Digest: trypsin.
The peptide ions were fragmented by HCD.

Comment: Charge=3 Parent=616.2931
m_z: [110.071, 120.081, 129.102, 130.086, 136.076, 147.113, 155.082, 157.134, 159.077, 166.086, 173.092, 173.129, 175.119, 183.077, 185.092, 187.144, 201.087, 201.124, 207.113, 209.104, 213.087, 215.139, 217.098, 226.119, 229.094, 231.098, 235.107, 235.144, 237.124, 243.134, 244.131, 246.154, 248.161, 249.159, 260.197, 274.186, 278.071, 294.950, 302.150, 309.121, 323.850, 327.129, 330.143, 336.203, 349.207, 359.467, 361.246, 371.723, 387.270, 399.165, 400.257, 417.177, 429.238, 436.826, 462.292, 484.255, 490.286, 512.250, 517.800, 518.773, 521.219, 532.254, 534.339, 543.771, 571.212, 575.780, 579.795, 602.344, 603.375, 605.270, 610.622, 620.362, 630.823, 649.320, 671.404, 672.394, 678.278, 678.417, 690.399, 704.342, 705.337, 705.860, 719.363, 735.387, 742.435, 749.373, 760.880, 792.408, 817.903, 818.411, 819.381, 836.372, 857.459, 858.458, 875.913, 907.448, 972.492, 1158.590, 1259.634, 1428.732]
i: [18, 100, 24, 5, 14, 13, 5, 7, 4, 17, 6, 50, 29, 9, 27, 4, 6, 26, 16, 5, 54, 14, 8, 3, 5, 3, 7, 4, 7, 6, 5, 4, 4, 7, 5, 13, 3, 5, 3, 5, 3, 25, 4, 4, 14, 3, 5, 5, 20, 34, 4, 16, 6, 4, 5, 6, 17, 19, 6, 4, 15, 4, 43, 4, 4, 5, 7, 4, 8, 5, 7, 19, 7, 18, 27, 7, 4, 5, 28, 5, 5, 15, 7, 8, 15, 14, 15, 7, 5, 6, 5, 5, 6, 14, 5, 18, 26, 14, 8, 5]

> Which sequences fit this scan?
PDNGGFTSVDDAHFLVR
Match probability: 0.99

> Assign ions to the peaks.
120.08 (imm. F), 213.09 (b2), 534.34 (y4), 175.12 (y1), 671.40 (y5), 185.09 (a2), 972.49 (y8), 327.13 (b3), 387.27 (y3), 110.07 (imm. H), 742.44 (y6), 760.88 (y14^2+), 1158.59 (y10), 274.19 (y2), 1259.63 (y11), 579.80 (y10^2+), 610.62 (parent-17^3+), 857.46 (y7), 818.41 (y15^2+ isotope), 429.24 (y7^2+), 817.90 (y15^2+), 209.10 (int(AH)), 229.09 (int(NGG)), 309.12 (b3-18), 371.72 (y6^2+), 336.20 (y5^2+), 571.21 (b6-17)